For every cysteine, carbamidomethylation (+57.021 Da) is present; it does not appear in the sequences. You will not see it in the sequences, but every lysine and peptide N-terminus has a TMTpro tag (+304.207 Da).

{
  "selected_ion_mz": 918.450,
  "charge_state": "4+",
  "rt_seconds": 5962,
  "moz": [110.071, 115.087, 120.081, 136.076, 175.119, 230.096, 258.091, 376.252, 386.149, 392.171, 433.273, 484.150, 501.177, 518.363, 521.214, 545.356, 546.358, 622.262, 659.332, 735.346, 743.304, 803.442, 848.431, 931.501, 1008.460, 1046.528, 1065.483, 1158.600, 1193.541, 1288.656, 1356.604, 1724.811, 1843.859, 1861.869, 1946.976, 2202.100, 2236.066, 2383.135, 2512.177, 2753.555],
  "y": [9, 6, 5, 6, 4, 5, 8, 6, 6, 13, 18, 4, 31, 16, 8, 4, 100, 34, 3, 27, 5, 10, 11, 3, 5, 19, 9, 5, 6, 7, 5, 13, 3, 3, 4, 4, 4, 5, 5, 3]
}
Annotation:
175.119	y1 +R
392.171	y3 +GC
521.214	y4 +E
622.262	y5 +T
735.346	y6 +I
848.431	y7 +L
1008.460	y8 +C
1065.483	y9 +G
1193.541	y11 +GA
1356.604	y12 +Y
1724.811	y16
1861.869	y17 +H
2236.066	y20 +VQF
2383.135	y21 +F
2512.177	y22 +E
376.252	b1 +A
433.273	b2 +G
546.358	b3 +L
803.442	b5 +PC
931.501	b6 +Q
1046.528	b7 +D
1288.656	b9 +LE
1946.976	b14
2202.100	b17 +PTG
1843.859	y17-H2O
518.363	a3
230.096	PC-CO internal
258.091	PC internal
386.149	PCQ internal
501.177	PCQD internal
743.304	PCQDLE internal
110.071	imm(H)
120.081	imm(F)
136.076	imm(Y)
Match: AGLPCQDLEFVQFHPTGIYGAGCLITEGCR [99%]
Calculated monoisotopic mass: 3669.7703 Da | Explained intensity: 94% | Bond coverage: 22 of 29 | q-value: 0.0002 | Source protein: Succinate dehydrogenase [ubiquinone] flavoprotein subunit, mitochondrial (Sdha, Q920L2) | Taxon: Rattus norvegicus | Measured neutral mass: 3669.771 Da | Stretches of unproven order: P4-C5, V11-F13, P15-G17, G20-A21, G28-C29

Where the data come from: The sample was prepared from Rattus norvegicus. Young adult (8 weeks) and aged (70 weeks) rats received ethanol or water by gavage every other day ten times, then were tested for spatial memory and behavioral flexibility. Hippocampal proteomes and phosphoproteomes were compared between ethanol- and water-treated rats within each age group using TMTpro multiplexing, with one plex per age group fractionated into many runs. Conditions of this sample: material: hippocampus; time: young adult (8 weeks old at start); tmt mix: ethanol gavage and water gavage rats; fraction: 3. Digest: trypsin. Acquisition was done on Q Exactive HF.